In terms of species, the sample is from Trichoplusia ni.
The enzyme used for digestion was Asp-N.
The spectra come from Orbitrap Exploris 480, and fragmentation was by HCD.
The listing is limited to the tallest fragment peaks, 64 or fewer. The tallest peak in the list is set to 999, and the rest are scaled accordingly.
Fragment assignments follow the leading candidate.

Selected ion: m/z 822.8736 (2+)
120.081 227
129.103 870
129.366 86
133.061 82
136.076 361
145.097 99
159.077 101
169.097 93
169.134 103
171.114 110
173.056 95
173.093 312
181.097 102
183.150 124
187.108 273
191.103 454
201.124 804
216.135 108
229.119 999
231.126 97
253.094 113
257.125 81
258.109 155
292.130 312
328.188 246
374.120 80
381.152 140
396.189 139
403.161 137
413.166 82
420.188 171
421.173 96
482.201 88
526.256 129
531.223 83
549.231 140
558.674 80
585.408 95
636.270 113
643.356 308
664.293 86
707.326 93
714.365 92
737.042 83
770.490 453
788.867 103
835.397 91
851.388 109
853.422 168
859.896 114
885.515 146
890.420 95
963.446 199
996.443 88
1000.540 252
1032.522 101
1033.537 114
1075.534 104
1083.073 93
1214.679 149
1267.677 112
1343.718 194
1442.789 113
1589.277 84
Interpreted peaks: 191.10 y2, 229.12 b2, 328.19 b3, 707.33 b6, 963.45 b8, 173.09 y2-18, 664.29 y6-18, 526.26 b5-18, 201.12 a2, 403.16 internal EYQ-18, 420.19 internal YQQ, 421.17 internal EYQ, 549.23 internal EYQQ, 136.08 immonium Y
Sequence: DLVSEYQQYQEATA, 0.90
Modifications: none | Formula: C71H105N17O28 | Mass error: +0.7 ppm | Explained intensity: 37% | Bond coverage: 5 of 13 | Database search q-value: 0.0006 | Observed mass: 1643.733 Da